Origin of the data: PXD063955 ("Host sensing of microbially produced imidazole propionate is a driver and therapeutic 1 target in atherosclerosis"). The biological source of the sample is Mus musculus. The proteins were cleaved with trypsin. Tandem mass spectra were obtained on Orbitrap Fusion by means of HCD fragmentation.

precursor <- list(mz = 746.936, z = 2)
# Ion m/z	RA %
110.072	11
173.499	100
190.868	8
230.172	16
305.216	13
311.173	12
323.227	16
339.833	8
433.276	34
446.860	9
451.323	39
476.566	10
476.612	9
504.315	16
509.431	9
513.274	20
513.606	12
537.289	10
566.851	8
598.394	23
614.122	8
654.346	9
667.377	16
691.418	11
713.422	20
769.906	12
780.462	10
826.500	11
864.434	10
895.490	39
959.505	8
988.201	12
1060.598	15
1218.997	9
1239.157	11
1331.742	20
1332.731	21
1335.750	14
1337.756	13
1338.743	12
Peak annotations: 451.323 (y1 +K[TMTpro]), 598.394 (y2 +F), 713.422 (y3 +D), 826.500 (y4 +L), 1060.598 (y6 +AY), 433.276 (b1 +[TMTpro]-Q), 504.315 (b2 +A), 667.377 (b3 +Y), 780.462 (b4 +L), 895.490 (b5 +D), 305.216 (cleaved tag)
Interpretation: [TMTpro]-QAYLDFK[TMTpro]
Conf.: secure, 99%
Mods: a TMTpro tag on the N-terminus and a TMTpro tag on K7
Formula: C58[13C]14H111N11[15N]4O18
Explained intensity: 35%
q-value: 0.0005
Protein's organism: Mus musculus
Neutral mass: 1491.857 Da
Stretches of unproven order: none